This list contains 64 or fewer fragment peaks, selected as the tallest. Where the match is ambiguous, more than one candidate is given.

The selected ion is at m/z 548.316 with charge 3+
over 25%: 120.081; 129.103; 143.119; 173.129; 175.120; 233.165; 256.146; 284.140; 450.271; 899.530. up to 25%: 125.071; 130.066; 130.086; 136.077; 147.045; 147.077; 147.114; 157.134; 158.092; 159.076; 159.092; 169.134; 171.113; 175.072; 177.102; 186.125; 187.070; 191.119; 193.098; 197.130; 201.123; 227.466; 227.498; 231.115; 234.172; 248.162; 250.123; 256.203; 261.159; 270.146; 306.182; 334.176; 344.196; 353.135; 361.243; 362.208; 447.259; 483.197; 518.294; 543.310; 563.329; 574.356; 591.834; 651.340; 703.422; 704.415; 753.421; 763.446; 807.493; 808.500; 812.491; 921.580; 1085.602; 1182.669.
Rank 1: LFTVPWPVK[Carbamidomethyl]GSNIK
Confidence: 70%
Other candidates: -
Precursor neutral mass: 1641.926 Da
Labelled peaks:
mz,ion
899.530,y8
120.081,F immonium
233.165,a2
129.103,y1-H2O
450.271,y8(2+)
147.114,y1
261.159,b2
591.834,b10(2+)
703.422,y6
1182.669,b10
159.092,W immonium
344.196,b3-H2O
518.294,y5
1085.602,y9
563.329,b9(2+)
362.208,b3
130.086,y1-NH3
543.310,y9(2+)

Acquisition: The sample was sourced from Homo sapiens. Proteins were proteolysed with trypsin. For these measurements the instrument was Q Exactive HF and fragmentation was done by HCD.